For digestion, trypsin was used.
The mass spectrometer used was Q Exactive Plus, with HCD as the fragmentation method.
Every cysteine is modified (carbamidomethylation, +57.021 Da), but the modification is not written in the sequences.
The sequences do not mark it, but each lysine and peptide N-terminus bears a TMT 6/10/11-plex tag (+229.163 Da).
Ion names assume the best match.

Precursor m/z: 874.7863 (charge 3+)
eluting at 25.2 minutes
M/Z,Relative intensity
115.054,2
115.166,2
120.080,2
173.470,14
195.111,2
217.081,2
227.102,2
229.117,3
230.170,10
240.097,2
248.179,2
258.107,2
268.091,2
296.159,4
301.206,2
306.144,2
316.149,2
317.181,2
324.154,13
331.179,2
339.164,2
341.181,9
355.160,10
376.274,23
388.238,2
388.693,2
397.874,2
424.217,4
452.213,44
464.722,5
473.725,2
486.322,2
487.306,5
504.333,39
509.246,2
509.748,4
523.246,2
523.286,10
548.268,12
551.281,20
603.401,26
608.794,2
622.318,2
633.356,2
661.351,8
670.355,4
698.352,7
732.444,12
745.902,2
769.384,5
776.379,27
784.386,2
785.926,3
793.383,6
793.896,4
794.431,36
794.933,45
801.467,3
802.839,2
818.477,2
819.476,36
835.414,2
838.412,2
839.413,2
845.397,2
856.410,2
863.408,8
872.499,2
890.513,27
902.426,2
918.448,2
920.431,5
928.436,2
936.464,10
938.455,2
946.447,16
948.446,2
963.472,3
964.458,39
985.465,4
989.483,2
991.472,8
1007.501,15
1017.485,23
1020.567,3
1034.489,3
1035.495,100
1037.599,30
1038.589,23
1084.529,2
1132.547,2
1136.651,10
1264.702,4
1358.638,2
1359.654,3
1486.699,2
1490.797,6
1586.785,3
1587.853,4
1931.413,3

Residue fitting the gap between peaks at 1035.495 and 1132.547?
The difference is 97.052, which corresponds to proline (P), residue mass 97.053.

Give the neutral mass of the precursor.
2621.337 Da. Working: subtract the proton mass 1.00728 from the m/z, then multiply by 3.

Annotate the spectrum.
{"y1+": 376.274, "y2+": 504.333, "y3+": 603.401, "y4+": 732.444, "y5+": 819.476, "y6+": 890.513, "y8+": 1136.651, "y9+": 1264.702, "y11+": 1490.797, "y11++": 745.902, "y12+": 1587.853, "y12++": 794.431, "b1+": 301.206, "b2+": 388.238, "b3+": 548.268, "b4+": 661.351, "b5+": 776.379, "b6+": 863.408, "b7+": 964.458, "b8+": 1035.495, "b9+": 1132.547, "b11+": 1358.638, "b12+": 1486.699, "y2-H2O+": 486.322, "y2-NH3+": 487.306, "y5-H2O+": 801.467, "y6-H2O+": 872.499, "b6-H2O+": 845.397, "b7-H2O+": 946.447, "b8-H2O+": 1017.485, "a4+": 633.356, "a6+": 835.414, "a7+": 936.464, "a8+": 1007.501, "int PP": 195.111, "int SE": 217.081, "int PE": 227.102, "int ID": 229.117, "int EQ-H2O": 240.097, "int EQ": 258.107, "int FAS": 306.144, "int IDS": 316.149, "int PPE": 324.154, "int PEQ": 355.160, "int PPEQ": 452.213, "int PPEQV": 551.281, "int PPEQVF": 698.352, "immonium F": 120.080, "intact tag": 230.170, "y12++ isotope": 794.933}

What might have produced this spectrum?
ASCIDSTAPPEQVFASEVQK
Conf.: confident, 99%

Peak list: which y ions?
y1, y2, y3, y4, y5, y6, y8, y9, y11 and y12.

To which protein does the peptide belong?
rRNA 2'-O-methyltransferase fibrillarin (CTHT_0067980, G0SGY2, Chaetomium thermophilum), residues 259 to 278.

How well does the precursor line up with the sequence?
The theoretical m/z is 874.7877, which gives an error of -1.6 ppm.

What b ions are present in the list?
b1, b2, b3, b4, b5, b6, b7, b8, b9, b11 and b12.